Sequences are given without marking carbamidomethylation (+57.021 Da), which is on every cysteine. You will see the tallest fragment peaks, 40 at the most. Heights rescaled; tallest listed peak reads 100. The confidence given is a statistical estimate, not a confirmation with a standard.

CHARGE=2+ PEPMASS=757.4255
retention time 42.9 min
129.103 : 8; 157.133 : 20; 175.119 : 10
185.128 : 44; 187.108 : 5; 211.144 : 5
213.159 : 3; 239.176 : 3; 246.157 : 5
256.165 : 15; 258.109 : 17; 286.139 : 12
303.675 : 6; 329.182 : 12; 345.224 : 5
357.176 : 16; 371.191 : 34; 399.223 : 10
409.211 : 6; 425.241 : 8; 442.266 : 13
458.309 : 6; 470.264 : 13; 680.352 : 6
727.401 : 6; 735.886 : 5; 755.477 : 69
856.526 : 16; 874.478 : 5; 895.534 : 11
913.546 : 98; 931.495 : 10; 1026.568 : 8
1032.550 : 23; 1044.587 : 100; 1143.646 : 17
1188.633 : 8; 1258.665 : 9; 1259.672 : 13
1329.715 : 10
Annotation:
mz,ion
175.119,y1
246.157,y2
345.224,y3
458.309,y4
755.477,y7
856.526,y8
913.546,y9
1044.587,y10
1143.646,y11
1258.665,y12
1329.715,y13
185.128,b2
256.165,b3
371.191,b4
470.264,b5
895.534,y9-H2O
1026.568,y10-H2O
157.133,a2
442.266,a5
213.159,internal VL
258.109,internal AAD
286.139,internal ADV
357.176,internal AADV
399.223,internal TPTV
1259.672,y12 iso1
Top hit: LAADVMGTPTVLVAR 0.99
Mods: none; Elemental formula: C66H116N18O20S; Calculated mass: 1512.8334 Da; Intensity explained: 83%; Bonds covered: 11 of 14; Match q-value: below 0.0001; Order not fixed by the main ion series: L1-A2, P9-V11

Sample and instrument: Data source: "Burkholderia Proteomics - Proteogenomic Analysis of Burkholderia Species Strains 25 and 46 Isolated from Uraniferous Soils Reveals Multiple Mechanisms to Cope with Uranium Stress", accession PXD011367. Sample origin: Burkholderia sp. H5.7(2011). Recorded for this sample: strain: SRS-46; genome: SAMN08567954; material: cells; treatment: uranyl nitrate; dose: 1000 µM uranium; time: 1 day; medium: 4 M medium with 0.04% yeast extract. Peptides were produced with trypsin as the protease. Instrument for these spectra: Q Exactive.